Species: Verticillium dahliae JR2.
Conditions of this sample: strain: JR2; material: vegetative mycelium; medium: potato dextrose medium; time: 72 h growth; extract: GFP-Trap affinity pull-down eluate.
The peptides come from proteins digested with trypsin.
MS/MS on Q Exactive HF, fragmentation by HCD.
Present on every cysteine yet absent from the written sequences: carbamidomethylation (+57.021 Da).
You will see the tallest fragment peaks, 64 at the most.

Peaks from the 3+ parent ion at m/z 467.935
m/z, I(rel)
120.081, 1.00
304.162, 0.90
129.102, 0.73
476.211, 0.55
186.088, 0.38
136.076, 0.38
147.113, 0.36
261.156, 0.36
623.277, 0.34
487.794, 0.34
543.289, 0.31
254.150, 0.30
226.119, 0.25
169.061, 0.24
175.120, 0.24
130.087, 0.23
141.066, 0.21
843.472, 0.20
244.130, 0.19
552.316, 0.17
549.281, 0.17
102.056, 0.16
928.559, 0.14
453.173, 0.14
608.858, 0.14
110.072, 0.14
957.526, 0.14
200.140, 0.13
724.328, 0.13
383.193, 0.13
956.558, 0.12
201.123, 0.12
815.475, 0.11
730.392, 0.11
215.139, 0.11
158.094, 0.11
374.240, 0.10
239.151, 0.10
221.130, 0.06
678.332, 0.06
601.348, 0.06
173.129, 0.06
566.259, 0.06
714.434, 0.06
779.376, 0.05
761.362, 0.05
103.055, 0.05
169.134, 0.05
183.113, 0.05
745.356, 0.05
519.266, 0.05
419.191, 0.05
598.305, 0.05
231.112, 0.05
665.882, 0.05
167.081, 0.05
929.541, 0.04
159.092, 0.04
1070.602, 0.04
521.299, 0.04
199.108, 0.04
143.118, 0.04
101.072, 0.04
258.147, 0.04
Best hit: ANLEVRPTFINK (near certain, 99%)
Modifications: none
Formula: C63H104N18O18
Monoisotopic mass: 1400.7776 Da
Bonds covered: 7 of 11
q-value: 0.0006
From protein: Uncharacterized protein (BJF96_g8977, A0A2J8BSG9)
Position in protein: 843-854
Observed mass: 1400.783 Da
Stretches of unproven order: V5-F9
What each peak is: 102.056 immonium E, 120.081 immonium F, 129.102 y1-H2O, 130.087 y1-NH3, 147.113 y1, 158.094 a2, 169.061 b2-NH3, 186.088 b2, 244.130 y2-NH3, 261.156 y2, 374.240 y3, 487.794 y8^2+, 552.316 y9^2+, 608.858 y10^2+, 665.882 y11^2+